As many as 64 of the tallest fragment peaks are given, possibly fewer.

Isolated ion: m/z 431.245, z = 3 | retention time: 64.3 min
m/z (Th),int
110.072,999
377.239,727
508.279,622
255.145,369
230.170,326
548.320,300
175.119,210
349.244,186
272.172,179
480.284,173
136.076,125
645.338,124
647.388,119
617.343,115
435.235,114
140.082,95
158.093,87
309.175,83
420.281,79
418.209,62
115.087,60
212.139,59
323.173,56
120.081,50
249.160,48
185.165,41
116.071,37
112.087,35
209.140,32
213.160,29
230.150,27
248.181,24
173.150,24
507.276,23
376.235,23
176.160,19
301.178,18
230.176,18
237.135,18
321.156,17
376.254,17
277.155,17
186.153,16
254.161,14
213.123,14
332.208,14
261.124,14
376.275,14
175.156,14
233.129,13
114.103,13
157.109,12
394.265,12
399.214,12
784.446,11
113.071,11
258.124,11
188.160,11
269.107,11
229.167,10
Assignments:
  175.12 y1+
  272.17 y2+
  435.24 y3+
  548.32 y4+
  647.39 y5+
  784.45 y6+
  377.24 b1+
  508.28 b2+
  645.34 b3+
  323.17 b3++
  157.11 y1-H2O+
  158.09 y1-NH3+
  254.16 y2-H2O+
  255.15 y2-NH3+
  418.21 y3-NH3+
  349.24 a1+
  480.28 a2+
  617.34 a3+
  185.17 int(VL-CO)
  209.14 int(HV-CO)
  213.16 int(VL)
  233.13 int(YP-CO)
  237.14 int(HV)
  249.16 int(LY-CO)
  261.12 int(YP)
  269.11 int(MH)
  277.16 int(LY)
  110.07 immonium H
  112.09 immonium R-NH3
  120.08 immonium F
  136.08 immonium Y
  230.17 whole tag
Proposed sequence: [TMT6plex]-FMHVLYPR
Chance of being right: 99%
Chemical formula: C59[13C]4H95N14[15N]O12S | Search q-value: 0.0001 | Protein: Protein YIPF6 (YIPF6, Q96EC8) | Protein positions: 73-80

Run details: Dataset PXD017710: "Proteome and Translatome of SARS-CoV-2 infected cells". Source organism: Homo sapiens. Digestion: trypsin. Instrument: Q Exactive HF (fragmentation by HCD).